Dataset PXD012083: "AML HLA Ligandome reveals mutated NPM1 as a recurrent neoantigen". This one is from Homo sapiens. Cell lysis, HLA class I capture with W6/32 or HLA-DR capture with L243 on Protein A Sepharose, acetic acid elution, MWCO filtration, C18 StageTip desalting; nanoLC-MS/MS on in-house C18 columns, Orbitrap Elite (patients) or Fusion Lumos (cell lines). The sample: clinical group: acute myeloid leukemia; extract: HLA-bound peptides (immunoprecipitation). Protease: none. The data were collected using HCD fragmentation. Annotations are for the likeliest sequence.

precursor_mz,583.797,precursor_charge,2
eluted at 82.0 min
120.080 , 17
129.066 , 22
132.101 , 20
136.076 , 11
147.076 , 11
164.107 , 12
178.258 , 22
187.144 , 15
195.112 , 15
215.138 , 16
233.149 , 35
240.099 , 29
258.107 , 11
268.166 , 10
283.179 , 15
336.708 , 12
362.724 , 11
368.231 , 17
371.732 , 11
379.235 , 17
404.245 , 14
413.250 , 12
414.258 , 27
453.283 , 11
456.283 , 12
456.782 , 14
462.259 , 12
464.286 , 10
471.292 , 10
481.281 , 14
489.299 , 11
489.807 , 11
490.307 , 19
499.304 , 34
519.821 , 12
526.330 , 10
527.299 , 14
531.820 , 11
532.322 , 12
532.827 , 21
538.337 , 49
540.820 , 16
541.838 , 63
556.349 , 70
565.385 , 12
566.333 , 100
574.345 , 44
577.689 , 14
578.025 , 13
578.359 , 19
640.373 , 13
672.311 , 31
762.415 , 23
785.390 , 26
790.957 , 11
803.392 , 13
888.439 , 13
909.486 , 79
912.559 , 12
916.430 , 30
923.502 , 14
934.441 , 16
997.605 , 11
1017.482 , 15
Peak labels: y1 at 132.101, y2 at 233.149, y6 at 762.415, y7 at 909.486, b2 at 258.107, b7 at 934.441, y2-H2O at 215.138, b2-H2O at 240.099, b5-H2O at 672.311, b6-H2O at 785.390, b7-H2O at 916.430, b8-H2O at 1017.482, immonium F at 120.080
Possible peptides:
#1 EQFERLMTI	99%
Modified residues: none | Matched intensity: 26% | Bonds covered: 4 of 8 | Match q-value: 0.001 | From protein: Ubiquitin conjugation factor E4 A (UBE4A, Q14139) | Protein positions: 559-567 | Taxon: Homo sapiens